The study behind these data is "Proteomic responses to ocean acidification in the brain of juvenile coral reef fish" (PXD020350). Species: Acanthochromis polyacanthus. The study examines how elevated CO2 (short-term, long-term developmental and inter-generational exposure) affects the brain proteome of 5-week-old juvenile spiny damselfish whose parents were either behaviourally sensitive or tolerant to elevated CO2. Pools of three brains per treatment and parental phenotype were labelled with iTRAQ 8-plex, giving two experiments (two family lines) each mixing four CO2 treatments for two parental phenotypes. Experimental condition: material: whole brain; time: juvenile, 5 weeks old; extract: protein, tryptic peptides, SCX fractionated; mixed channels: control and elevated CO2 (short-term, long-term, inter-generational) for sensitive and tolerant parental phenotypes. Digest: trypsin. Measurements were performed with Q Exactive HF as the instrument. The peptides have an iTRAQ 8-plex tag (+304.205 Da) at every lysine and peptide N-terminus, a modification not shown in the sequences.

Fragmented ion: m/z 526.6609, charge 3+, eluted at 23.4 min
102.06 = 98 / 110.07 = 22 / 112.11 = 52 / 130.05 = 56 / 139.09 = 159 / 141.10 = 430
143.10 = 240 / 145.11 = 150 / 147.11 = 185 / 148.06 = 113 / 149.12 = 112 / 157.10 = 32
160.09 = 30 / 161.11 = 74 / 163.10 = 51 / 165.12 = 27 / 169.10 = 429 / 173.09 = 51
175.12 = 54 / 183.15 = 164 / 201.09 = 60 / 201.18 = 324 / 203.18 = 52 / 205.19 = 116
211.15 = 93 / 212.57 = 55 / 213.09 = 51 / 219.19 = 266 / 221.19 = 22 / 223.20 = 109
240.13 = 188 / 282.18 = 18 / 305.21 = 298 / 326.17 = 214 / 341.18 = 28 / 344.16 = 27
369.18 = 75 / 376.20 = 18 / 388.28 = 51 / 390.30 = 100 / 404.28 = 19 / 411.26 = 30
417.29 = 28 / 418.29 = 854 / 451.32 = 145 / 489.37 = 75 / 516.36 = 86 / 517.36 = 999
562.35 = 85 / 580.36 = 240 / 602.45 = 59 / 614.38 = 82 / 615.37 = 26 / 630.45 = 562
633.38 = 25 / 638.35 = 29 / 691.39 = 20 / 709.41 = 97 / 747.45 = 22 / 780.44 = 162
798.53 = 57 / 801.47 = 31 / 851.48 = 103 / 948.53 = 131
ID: IVLPAAEKE - 0.99
Modified residues: only the fixed ones; Formula: C58[13C]14H124N16[15N]2O20; Calculated monoisotopic mass: 1576.9650 Da; Backbone bonds with an ion: 8 of 8; Organism: Acanthochromis polyacanthus; Observed mass: 1576.961 Da; Residues the ladder does not order: none
Fragment ions:
102.06 = 98 (immonium E) / 110.07 = 22 (?) / 112.11 = 52 (?) / 130.05 = 56 (y1-18) / 139.09 = 159 (?) / 141.10 = 430 (internal PA-28)
143.10 = 240 (?) / 145.11 = 150 (?) / 147.11 = 185 (?) / 148.06 = 113 (y1) / 149.12 = 112 (?) / 157.10 = 32 (?)
160.09 = 30 (?) / 161.11 = 74 (?) / 163.10 = 51 (?) / 165.12 = 27 (?) / 169.10 = 429 (internal PA) / 173.09 = 51 (internal AE-28)
175.12 = 54 (?) / 183.15 = 164 (internal LP-28) / 201.09 = 60 (internal AE) / 201.18 = 324 (?) / 203.18 = 52 (?) / 205.19 = 116 (?)
211.15 = 93 (internal LP) / 212.57 = 55 (?) / 213.09 = 51 (?) / 219.19 = 266 (?) / 221.19 = 22 (?) / 223.20 = 109 (?)
240.13 = 188 (internal PAA) / 282.18 = 18 (internal LPA) / 305.21 = 298 (intact tag) / 326.17 = 214 (?) / 341.18 = 28 (?) / 344.16 = 27 (?)
369.18 = 75 (internal PAAE) / 376.20 = 18 (?) / 388.28 = 51 (?) / 390.30 = 100 (a1) / 404.28 = 19 (?) / 411.26 = 30 (?)
417.29 = 28 (?) / 418.29 = 854 (b1) / 451.32 = 145 (?) / 489.37 = 75 (a2) / 516.36 = 86 (?) / 517.36 = 999 (b2)
562.35 = 85 (y2-18) / 580.36 = 240 (y2) / 602.45 = 59 (a3) / 614.38 = 82 (?) / 615.37 = 26 (internal AEK-18) / 630.45 = 562 (b3)
633.38 = 25 (internal AEK) / 638.35 = 29 (?) / 691.39 = 20 (y3-18) / 709.41 = 97 (y3) / 747.45 = 22 (?) / 780.44 = 162 (y4)
798.53 = 57 (b5) / 801.47 = 31 (internal PAAEK) / 851.48 = 103 (y5) / 948.53 = 131 (y6)